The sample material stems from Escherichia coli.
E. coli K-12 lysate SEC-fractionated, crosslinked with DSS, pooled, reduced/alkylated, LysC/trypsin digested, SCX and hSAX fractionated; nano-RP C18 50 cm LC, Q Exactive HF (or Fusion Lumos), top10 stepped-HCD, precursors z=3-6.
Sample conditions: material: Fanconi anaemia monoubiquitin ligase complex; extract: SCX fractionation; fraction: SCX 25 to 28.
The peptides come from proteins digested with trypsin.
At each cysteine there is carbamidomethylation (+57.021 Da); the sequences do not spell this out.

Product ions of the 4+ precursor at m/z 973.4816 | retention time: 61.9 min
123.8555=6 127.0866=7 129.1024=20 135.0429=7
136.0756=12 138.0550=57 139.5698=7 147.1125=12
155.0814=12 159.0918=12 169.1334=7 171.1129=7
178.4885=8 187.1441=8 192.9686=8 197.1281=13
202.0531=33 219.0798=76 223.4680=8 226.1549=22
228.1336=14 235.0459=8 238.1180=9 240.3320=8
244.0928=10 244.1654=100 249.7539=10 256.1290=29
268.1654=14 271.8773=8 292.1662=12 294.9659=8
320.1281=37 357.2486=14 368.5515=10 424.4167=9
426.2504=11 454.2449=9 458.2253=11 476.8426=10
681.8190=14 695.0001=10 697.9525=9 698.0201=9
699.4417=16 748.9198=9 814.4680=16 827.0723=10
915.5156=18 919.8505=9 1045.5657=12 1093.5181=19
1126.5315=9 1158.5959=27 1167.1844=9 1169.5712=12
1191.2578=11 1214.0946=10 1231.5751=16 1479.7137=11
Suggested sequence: AM[+15.9949]TPVAWWMLHEETVYKGGDTVTLNETDLTQIPK (0.90)
Calculated mass: 3889.8907 Da | Mass error: +1.7 ppm | Intensity explained: 59% | Cleavages seen: 9 of 33 | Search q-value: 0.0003 | Organism: Escherichia coli | Stretches of unproven order: A1-M2, P4-L24, N25-E26, L29-Q31
Ion assignments:
ion	m/z
y1-H2O	129.1024
imm(Y)	136.0756
y1	147.1125
b2-CH4SO	155.0814
imm(W)	159.0918
int(PV-CO)	169.1334
int(VA)	171.1129
int(PV)	197.1281
b2	219.0798
y2-H2O	226.1549
int(LN)	228.1336
int(NE)	244.0928
y2	244.1654
b3-CH4SO	256.1290
int(PVA)	268.1654
int(YK)	292.1662
b3	320.1281
y3	357.2486
int(PVAW)	454.2449
int(TLNE)	458.2253
y6	699.4417
y7	814.4680
y8	915.5156
b19-H2O^2	1093.5181
y10	1158.5959
y31^3	1191.2578